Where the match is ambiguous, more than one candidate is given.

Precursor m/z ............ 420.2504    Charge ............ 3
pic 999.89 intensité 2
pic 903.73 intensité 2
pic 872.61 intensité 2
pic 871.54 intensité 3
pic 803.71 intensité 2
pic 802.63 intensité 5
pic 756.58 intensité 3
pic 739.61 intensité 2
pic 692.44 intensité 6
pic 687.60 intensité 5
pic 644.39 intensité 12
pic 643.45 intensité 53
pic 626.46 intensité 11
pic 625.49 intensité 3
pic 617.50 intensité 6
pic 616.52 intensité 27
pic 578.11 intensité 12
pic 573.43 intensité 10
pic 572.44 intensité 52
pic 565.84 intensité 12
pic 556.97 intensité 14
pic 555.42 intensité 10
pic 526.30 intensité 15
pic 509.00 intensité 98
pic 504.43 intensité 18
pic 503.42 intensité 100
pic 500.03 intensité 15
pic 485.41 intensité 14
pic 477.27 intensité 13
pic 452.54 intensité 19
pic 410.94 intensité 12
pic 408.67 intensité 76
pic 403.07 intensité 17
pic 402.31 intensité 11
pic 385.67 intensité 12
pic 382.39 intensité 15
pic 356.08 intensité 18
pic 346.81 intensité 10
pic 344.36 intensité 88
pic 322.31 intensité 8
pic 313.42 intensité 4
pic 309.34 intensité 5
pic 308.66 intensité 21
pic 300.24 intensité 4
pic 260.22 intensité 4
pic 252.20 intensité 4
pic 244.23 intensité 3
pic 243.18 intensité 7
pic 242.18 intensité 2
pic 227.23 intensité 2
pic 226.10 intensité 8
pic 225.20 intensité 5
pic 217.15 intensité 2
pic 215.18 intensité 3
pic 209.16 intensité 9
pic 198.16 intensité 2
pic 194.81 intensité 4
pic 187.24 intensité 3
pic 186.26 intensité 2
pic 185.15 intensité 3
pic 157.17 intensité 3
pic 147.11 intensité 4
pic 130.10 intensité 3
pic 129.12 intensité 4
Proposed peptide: NKITDAIDKLK
How sure: confident
PTMs: none; Molecular formula: C55H99N15O18; Monoisotopic mass: 1257.7293 Da
Fragment annotation: 147.11 y1 | 260.22 y2 | 194.81 y3++ | 503.42 y4 | 252.20 y4++ | 616.52 y5 | 308.66 y5++ | 687.60 y6 | 344.36 y6++ | 802.63 y7 | 452.54 y8++ | 509.00 y9++ | 382.39 y10+++ | 572.44 b5 | 643.45 b6 | 322.31 b6++ | 756.58 b7 | 871.54 b8 | 556.97 b10++ | 129.12 y1-H2O | 242.18 y2-H2O | 485.41 y4-H2O | 225.20 b2-H2O | 555.42 b5-NH3 | 625.49 b6-H2O | 313.42 b6-H2O++ | 215.18 a2 | 504.43 y4 13C | 573.43 b5 13C | 617.50 y5 13C | 644.39 b6 13C | 803.71 y7 13C | 872.61 b8 13C

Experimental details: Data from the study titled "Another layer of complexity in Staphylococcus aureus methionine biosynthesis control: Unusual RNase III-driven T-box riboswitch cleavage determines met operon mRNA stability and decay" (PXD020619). Origin (species): Staphylococcus aureus subsp. aureus str. Newman. Peptides were generated by digestion with trypsin. MS2 resolution: low (0.5 m/z tolerance).